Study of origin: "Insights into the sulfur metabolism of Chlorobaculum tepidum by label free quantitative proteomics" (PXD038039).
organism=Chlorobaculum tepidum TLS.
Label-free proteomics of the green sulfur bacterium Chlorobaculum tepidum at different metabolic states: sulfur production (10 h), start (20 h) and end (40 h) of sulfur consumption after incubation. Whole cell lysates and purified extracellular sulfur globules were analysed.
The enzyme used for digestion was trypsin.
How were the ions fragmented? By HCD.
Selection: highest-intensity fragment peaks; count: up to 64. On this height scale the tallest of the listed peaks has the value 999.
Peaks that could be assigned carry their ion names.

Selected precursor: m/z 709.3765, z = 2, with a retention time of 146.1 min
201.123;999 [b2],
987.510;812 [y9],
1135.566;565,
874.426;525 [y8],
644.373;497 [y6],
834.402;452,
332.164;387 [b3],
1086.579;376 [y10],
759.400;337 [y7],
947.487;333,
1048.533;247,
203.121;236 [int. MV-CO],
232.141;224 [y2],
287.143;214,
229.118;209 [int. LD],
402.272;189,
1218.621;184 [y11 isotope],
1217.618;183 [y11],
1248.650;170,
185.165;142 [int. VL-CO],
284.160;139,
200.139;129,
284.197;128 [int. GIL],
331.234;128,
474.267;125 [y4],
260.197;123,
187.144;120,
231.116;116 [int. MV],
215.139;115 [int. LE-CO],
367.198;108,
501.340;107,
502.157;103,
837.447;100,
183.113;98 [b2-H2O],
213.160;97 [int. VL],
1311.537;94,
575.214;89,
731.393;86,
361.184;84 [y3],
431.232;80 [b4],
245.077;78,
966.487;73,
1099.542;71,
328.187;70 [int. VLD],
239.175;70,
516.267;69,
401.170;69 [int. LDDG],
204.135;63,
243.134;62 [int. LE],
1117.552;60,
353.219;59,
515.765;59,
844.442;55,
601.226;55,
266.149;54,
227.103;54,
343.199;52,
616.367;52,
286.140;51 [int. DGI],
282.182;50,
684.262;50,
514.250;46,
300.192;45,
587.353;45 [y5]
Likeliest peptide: SLMVLDDGILEGR (fairly confident)
Bond coverage: 10 of 12
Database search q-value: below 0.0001
Protein's organism: Chlorobaculum tepidum
Precursor neutral mass: 1416.738 Da